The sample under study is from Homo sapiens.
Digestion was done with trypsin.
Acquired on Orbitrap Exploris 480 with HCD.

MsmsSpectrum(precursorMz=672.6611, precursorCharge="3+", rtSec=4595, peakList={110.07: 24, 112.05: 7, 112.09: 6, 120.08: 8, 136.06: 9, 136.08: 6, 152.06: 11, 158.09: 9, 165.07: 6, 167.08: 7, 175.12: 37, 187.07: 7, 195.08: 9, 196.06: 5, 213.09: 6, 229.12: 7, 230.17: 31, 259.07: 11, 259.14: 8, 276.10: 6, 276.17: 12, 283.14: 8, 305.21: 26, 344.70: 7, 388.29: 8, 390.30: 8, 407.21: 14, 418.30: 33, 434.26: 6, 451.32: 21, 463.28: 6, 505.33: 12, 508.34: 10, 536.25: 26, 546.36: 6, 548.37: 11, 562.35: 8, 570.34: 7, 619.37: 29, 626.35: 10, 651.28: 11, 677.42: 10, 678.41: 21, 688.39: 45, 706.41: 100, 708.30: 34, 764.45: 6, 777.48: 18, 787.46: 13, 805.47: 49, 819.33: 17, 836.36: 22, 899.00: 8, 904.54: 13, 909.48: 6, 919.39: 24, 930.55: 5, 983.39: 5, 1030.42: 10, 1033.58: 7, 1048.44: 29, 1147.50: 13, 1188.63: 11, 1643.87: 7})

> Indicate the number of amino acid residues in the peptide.
A total of 16 residues.

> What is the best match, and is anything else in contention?
[TMTpro]-ISGGSVVEM[Oxidation]QGDEMTR (confident, 99%)

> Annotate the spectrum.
[(112.09, "immonium R-17"), (158.09, "y1-17"), (175.12, "y1"), (229.12, "int VE"), (259.14, "y2-17"), (276.10, "int M[Oxidation]Q"), (276.17, "y2"), (305.21, "tag ion"), (390.30, "a1"), (407.21, "y3"), (418.30, "b1"), (505.33, "b2"), (536.25, "y4"), (562.35, "b3"), (619.37, "b4"), (651.28, "y5"), (678.41, "a5"), (688.39, "b5-18"), (706.41, "b5"), (708.30, "y6"), (777.48, "a6"), (787.46, "b6-18"), (805.47, "b6"), (819.33, "y7-17"), (836.36, "y7"), (904.54, "b7"), (919.39, "y8-64"), (983.39, "y8"), (1033.58, "b8"), (1048.44, "y9-64"), (1147.50, "y10-64")]

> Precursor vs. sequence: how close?
Calc. m/z 672.6614, error -0.5 ppm.

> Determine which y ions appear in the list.
y1, y2, y3, y4, y5, y6, y7 and y8.

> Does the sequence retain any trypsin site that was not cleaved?
There are none.